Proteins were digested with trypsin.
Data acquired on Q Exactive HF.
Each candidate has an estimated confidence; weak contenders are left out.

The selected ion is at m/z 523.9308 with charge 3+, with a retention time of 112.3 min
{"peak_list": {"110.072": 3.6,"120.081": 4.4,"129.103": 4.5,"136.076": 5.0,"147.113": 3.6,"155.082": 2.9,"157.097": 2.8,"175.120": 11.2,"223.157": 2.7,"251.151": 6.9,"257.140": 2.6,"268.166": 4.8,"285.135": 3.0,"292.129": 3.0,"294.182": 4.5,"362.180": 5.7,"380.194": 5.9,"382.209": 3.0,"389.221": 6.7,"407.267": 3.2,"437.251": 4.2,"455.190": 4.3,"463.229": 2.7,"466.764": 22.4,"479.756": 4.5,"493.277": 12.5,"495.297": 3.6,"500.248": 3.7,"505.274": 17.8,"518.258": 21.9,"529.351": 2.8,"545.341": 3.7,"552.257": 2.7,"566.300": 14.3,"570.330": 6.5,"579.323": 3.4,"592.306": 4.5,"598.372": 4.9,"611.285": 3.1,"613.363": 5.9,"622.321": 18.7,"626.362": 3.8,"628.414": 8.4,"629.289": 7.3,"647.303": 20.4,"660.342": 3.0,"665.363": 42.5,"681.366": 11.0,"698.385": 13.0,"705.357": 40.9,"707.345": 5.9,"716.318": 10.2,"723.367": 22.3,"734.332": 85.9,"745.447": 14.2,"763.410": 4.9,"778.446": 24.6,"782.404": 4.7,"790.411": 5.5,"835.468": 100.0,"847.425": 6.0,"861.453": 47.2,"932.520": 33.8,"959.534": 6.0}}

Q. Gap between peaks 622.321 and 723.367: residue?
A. Subtraction gives 101.046, which matches the residue mass of threonine (T) (101.048).

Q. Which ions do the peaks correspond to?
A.
mz,ion
110.072,H immonium
175.120,y1
223.157,a2
251.151,b2
380.194,b3
493.277,b4
500.248,y4-H2O
518.258,y4
622.321,b5
629.289,y5-H2O
647.303,y5
705.357,b6-H2O
716.318,y6-H2O
723.367,b6
734.332,y6
847.425,y7

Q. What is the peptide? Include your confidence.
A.
1) HLELETLSEEVDR (confidence 99%)
Probably mixed in: LPGIVEYVR, charge 2, m/z 523.31; its peaks: b3 268.166, y3 437.251, y5 665.363, y6 778.446, y7 835.468, y8 932.520